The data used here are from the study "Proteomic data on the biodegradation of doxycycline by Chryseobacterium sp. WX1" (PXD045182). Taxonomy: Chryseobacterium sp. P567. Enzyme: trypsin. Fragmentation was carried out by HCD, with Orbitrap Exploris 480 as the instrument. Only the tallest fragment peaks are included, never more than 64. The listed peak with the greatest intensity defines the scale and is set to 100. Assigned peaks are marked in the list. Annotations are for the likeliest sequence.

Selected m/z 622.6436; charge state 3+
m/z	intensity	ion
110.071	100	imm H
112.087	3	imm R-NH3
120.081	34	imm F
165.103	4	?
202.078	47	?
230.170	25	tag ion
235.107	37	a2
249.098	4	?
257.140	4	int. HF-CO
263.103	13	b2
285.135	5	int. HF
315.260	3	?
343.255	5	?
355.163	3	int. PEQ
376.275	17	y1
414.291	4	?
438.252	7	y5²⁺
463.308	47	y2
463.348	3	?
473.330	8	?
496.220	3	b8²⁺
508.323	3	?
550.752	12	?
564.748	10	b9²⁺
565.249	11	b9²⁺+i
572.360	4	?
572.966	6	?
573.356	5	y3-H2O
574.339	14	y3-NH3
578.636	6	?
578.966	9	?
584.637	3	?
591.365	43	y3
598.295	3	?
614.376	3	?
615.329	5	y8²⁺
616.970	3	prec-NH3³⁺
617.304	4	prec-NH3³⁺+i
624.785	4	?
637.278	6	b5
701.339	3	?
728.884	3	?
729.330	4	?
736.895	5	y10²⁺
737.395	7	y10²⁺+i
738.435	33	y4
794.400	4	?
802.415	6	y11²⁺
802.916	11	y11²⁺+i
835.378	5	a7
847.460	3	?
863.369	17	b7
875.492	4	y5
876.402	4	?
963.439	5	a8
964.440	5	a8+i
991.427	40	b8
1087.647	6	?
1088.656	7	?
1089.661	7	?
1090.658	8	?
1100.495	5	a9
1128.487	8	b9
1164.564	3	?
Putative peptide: DFMSRPEQHFQSK[TMT6plex] (very strong)
Modifications: a TMT 6/10/11-plex tag on K13 | Molecular formula: C79[13C]4H125N22[15N]O24S | Monoisotopic mass: 1864.9093 Da | Cleavages seen: 9 of 12 | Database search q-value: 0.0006 | Source protein: YokE-like PH domain-containing protein (EU348_15935, A0A411DQD7) | Protein positions: 129-141 | Observed mass: 1864.909 Da